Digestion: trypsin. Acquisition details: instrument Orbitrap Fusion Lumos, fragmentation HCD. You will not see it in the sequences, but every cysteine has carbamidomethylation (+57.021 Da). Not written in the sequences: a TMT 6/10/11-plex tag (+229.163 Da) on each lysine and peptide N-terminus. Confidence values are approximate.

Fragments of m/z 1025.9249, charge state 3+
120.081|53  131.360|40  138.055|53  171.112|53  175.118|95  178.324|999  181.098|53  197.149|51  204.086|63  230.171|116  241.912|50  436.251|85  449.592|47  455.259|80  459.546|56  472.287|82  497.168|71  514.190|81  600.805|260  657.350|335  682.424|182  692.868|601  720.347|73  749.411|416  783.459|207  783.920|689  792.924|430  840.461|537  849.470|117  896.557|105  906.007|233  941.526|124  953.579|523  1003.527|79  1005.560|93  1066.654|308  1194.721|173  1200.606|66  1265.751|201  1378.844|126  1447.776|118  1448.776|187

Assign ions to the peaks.
b13-H2O^2 783.92 | b11^2 692.87 | b14-H2O^2 840.46 | y9 953.58 | b13^2 792.92 | b12^2 749.41 | b10^2 657.35 | y10 1066.65 | b9^2 600.81 | b15^2 906.01 | y12 1265.75 | y6 682.42 | y11 1194.72 | y13 1378.84 | b16^2 941.53 | b14^2 849.47 | intact tag 230.17 | y8 896.56 | y1 175.12 | b17^2 1005.56 | b6^2 436.25 | y4 472.29 | y4-NH3 455.26 | b9 1200.61 | LG internal 171.11

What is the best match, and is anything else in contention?
LARGEDEAELALSLLAQLGITPLPLSR
Confidence in the match: 99%

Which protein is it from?
Microtubule-associated protein 1S (MAP1S, Q66K74), residues 348 to 374.

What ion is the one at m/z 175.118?
The peak at m/z 175.118 comes from y1, that is, the last residue (R), charge 1+.

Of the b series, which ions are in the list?
b6, b9, b10, b11, b12, b13, b14, b15, b16 and b17.